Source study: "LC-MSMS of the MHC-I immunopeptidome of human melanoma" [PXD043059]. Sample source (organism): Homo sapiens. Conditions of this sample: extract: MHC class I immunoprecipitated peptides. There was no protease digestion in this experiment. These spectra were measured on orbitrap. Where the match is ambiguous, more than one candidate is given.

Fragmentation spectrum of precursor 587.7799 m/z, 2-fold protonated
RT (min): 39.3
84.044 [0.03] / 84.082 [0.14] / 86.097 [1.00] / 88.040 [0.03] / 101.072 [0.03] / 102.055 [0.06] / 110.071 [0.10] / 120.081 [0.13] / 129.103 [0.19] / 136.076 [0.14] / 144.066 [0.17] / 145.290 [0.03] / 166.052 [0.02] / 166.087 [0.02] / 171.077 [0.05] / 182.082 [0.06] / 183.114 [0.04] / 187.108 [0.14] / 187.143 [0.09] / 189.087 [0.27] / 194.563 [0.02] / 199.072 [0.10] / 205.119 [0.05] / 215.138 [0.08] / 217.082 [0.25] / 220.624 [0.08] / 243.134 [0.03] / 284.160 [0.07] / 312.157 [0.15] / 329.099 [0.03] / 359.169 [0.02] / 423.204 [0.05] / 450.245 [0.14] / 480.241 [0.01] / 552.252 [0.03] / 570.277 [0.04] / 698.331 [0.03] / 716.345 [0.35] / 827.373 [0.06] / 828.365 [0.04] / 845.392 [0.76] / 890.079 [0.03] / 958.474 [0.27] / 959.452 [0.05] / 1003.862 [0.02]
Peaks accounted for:
86.097 → imm. L/I
845.392 → y6
716.345 → y5
189.087 → a2
958.474 → y7
217.082 → b2
312.157 → b3-18
450.245 → y3
120.081 → imm. F
110.071 → imm. H
199.072 → b2-18
187.143 → int(TI-28)
215.138 → int(TI)
102.055 → imm. E
827.373 → y6-18
423.204 → y6^2
570.277 → y4-17
828.365 → y6-17
101.072 → imm. Q
84.044 → imm. E-18
698.331 → y5-18
243.134 → int(IE)
88.040 → a1
552.252 → int(EEHR)
166.087 → y1
Match: DTIEEHRQF
Confidence: secure, 99%
Competing matches: none found
Modified residues: none; Formula: C50H75N15O18; Theoretical neutral mass: 1173.5415 Da; Precursor error: +3.2 ppm; Bond coverage: 5 of 8; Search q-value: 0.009; Protein: Tryptophan--tRNA ligase, cytoplasmic (WARS1, P23381); Protein positions: 382-390; Organism: Homo sapiens; Observed mass: 1173.545 Da